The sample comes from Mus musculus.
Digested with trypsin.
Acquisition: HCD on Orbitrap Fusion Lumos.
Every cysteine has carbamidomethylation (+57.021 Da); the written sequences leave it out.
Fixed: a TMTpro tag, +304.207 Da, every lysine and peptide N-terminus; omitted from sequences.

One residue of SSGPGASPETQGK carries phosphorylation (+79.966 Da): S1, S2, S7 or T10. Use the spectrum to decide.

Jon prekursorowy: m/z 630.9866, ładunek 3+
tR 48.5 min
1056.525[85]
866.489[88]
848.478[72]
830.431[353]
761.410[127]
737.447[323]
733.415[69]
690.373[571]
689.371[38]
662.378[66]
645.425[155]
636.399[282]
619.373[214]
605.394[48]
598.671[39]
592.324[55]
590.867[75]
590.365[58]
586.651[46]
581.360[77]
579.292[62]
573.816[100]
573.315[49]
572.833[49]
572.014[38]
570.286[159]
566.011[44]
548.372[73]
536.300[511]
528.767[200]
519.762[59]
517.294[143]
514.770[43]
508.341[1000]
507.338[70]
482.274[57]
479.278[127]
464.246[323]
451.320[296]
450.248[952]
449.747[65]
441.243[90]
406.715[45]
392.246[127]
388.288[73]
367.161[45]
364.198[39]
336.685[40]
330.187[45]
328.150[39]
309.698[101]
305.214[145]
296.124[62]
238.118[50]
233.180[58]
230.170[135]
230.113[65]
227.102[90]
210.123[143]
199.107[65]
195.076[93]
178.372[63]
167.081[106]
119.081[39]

Site assignment: S7 (SSGPGAS(+79.97)PETQGK). Putting the modification on S7 matches y6++ at 482.274, y4+ at 737.447 and y5+ at 866.489; putting it on T10 does not. The observation of b3+ at 536.300, b5+ at 690.373 and b6+ at 761.410 is consistent with S7 and inconsistent with S2. Compatible with b3+ at 536.300, b5+ at 690.373 and b6+ at 761.410: S7. Not compatible: S1.

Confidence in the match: 0.99
Fragment matches:
ion	m/z
internal PE-CO	199.11
internal PE	227.10
internal TQ	230.11
tag ion	305.21
internal PET	328.15
b1+	392.25
y1+	451.32
b2+	479.28
y6++	482.27
y2+	508.34
b3+	536.30
y3-NH3+	619.37
y3+	636.40
a5+	662.38
b5+	690.37
a6+	733.42
y4+	737.45
b6+	761.41
b7-H3PO4+	830.43
y5-H2O+	848.48
y5+	866.49
b9-H3PO4+	1056.53